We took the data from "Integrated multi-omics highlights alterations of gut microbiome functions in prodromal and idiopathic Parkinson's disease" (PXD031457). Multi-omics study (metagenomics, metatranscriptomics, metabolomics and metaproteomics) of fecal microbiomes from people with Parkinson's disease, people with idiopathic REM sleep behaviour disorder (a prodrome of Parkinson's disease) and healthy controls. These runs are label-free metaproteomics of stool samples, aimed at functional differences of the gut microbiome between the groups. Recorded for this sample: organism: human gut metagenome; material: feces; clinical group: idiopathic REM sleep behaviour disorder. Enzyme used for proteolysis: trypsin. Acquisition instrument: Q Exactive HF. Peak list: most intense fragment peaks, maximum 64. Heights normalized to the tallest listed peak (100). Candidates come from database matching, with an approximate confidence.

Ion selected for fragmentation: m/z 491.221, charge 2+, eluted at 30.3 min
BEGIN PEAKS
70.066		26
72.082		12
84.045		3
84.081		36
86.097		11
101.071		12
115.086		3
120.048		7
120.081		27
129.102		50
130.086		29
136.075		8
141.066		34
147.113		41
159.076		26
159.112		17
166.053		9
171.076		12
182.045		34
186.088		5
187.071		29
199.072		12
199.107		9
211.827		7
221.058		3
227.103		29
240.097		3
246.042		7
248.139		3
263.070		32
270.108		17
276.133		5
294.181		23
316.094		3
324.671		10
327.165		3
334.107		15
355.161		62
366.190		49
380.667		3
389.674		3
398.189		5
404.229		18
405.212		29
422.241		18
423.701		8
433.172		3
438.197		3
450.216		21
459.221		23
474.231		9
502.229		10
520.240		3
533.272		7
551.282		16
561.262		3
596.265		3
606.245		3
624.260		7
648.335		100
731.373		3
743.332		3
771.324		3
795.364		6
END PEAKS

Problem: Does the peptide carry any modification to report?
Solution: Yes, modified as follows: oxidation on M3.

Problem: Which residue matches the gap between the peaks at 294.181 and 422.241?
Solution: The residue matching the gap of 128.060 is glutamine (Q), residue mass 128.059.

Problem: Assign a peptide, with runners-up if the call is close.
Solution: ADM(ox)PEQFK (99%)

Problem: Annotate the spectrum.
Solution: 70.066 imm P, 84.045 imm E-H2O, 84.081 imm K-NH3, 101.071 imm Q, 120.081 imm F, 129.102 y1-H2O, 130.086 y1-NH3, 147.113 y1, 159.076 a2, 187.071 b2, 199.107 int. PE-CO, 227.103 int. PE, 248.139 int. QF-CO, 263.070 int. DM(ox), 270.108 b3-CH4SO, 276.133 int. QF, 294.181 y2, 316.094 b3-H2O, 324.671 y5(2+), 334.107 b3, 355.161 int. PEQ, 366.190 y6-CH4SO(2+), 389.674 y6-NH3(2+), 398.189 y6(2+), 404.229 y3-H2O, 405.212 y3-NH3, 422.241 y3, 459.221 p-CH4SO(2+), 502.229 int. PEQF, 533.272 y4-H2O, 551.282 y4, 624.260 b6-CH4SO, 648.335 y5, 731.373 y6-CH4SO, 795.364 y6

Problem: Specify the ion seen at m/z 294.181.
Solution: For m/z 294.181, the assignment is y2: the last 2 residues (FK), charge 1+.

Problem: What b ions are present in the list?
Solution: b2 and b3.

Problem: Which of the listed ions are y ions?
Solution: y1, y2, y3, y4, y5 and y6.